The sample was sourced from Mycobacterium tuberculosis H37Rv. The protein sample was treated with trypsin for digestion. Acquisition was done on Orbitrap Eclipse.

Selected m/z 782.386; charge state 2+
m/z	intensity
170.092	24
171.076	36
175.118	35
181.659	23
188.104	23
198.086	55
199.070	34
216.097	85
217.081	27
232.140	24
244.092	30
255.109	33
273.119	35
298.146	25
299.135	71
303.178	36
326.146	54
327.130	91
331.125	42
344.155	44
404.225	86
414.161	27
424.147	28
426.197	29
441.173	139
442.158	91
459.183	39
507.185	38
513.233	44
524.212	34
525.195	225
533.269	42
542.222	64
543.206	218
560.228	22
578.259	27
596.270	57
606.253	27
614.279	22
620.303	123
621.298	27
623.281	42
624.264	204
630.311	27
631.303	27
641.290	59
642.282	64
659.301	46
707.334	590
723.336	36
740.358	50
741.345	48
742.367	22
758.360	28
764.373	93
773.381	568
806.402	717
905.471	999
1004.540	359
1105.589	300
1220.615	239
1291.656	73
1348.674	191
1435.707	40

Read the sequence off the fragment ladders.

The neutral mass calculated from the precursor m/z 782.386 and charge 2+ is 1562.757 Da.

y ions read from the C-terminal end; the starting point is water plus a proton (19.018):
y1 175.118: +156.100 = R
y2 232.140: +57.022 = G
y3 303.178: +71.038 = A
y4 404.225: +101.047 = T
y5 533.269: +129.044 = E
y6 620.303: +87.034 = S
y7 707.334: +87.031 = S
y8 806.402: +99.068 = V
y9 905.471: +99.069 = V
y10 1004.540: +99.069 = V
y11 1105.589: +101.049 = T
y12 1220.615: +115.026 = D
y13 1291.656: +71.041 = A
y14 1348.674: +57.018 = G
y15 1435.707: +87.033 = S
Final y -> MH+: 128.06 = Q

b ions: N-terminus first, starting mass one proton (1.007):
b2 216.097: +215.090 = a gap consistent with N + T, or Q + S
b3 273.119: +57.022 = G
b4 344.155: +71.036 = A
b5 459.183: +115.028 = D
b6 560.228: +101.045 = T
b7 659.301: +99.073 = V

For the matched peptide, QSGADTVVVSSETAGR, the calculated mass is 1562.754 Da.

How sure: confident, 99%
Ions assigned: 905.471 [y9]; 806.402 [y8]; 707.334 [y7]; 773.381 [precursor-H2O++]; 1004.540 [y10]; 1105.589 [y11]; 1220.615 [y12]; 543.206 [b6-NH3]; 1348.674 [y14]; 441.173 [b5-H2O]; 620.303 [y6]; 442.158 [b5-NH3]; 327.130 [b4-NH3]; 404.225 [y4]; 216.097 [b2]; 1291.656 [y13]; 642.282 [b7-NH3]; 542.222 [b6-H2O]; 641.290 [b7-H2O]; 198.086 [b2-H2O]; 326.146 [b4-H2O]; 740.358 [b8-H2O]; 741.345 [b8-NH3]; 659.301 [b7]; 344.155 [b4]; 533.269 [y5]; 331.125 [internal SGAD]; 1435.707 [y15]; 459.183 [b5]; 303.178 [y3]; 175.118 [y1]; 273.119 [b3]; 199.070 [b2-NH3]; 255.109 [b3-H2O]; 244.092 [internal GAD]; 631.303 [a7]; 217.081 [internal DT]; 232.140 [y2]; 188.104 [a2]; 560.228 [b6]